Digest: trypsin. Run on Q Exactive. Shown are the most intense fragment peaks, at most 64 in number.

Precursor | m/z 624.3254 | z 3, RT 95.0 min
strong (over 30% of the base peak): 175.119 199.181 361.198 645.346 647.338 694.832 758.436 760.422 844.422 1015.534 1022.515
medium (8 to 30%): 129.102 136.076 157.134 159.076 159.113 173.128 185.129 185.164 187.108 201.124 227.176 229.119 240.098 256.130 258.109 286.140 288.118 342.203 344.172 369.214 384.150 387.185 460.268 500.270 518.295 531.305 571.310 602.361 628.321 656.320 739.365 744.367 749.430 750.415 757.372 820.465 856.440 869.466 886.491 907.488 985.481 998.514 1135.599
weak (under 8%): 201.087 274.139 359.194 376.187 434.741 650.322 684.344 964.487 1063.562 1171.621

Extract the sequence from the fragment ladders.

In neutral form, the 3+ precursor at m/z 624.3254 has a mass of 1869.954 Da.

y ions: C-terminus first, starting mass water plus a proton (19.018):
y1 175.119: +156.101 = R
y2 361.198: +186.079 = W
y3 460.268: +99.070 = V
y4 531.305: +71.037 = A
y5 645.346: +114.041 = N
y6 758.436: +113.090 = L/I
y7 886.491: +128.055 = Q
y8 1015.534: +129.043 = E
y(n) 1171.621: +156.087 = perhaps R, or G + V (order unknown)
How far from the last y ion to MH+? 699.34 = an unassigned stretch

Here is the b series, read from the N-terminus and starting from a proton (1.007):
b2 159.076: +158.069 = perhaps A + S, or G + T (order unknown)
b3 288.118: +129.042 = E
b4 387.185: +99.067 = V
b5 500.270: +113.085 = L/I
b6 571.310: +71.040 = A
b(n) 757.372: +186.062 = perhaps W, or A + D, or E + G (order unknown)
b(n) 856.440: +99.068 = V
b(n) 985.481: +129.041 = E

The complement of y 1171.621 lies 129.04 from b 571.310: E
The complement of y 1171.621 lies 57.02 from b 757.372: G

These singly charged ions give only part of the sequence: [gap 158.069]EVLAEGVEQLNAVWR. Any L could be I.

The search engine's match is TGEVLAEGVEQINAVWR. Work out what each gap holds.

TG weighs 158.069, for the gap of 158.069.
Calculated mass 1869.958 Da; observed 1869.954 Da.

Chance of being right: 99%
Assignments: 159.076 = b2; 175.119 = y1; 240.098 = int(AEG-H2O); 258.109 = int(AEG); 286.140 = int(GEV); 288.118 = b3; 342.203 = int(EVL); 344.172 = y2-NH3; 359.194 = a4; 361.198 = y2; 387.185 = b4; 460.268 = y3; 500.270 = b5; 531.305 = y4; 571.310 = b6; 628.321 = y5-NH3; 645.346 = y5; 739.365 = b8-H2O; 757.372 = b8; 758.436 = y6; 856.440 = b9; 869.466 = y7-NH3; 886.491 = y7; 985.481 = b10; 998.514 = y8-NH3; 1015.534 = y8; 1171.621 = y10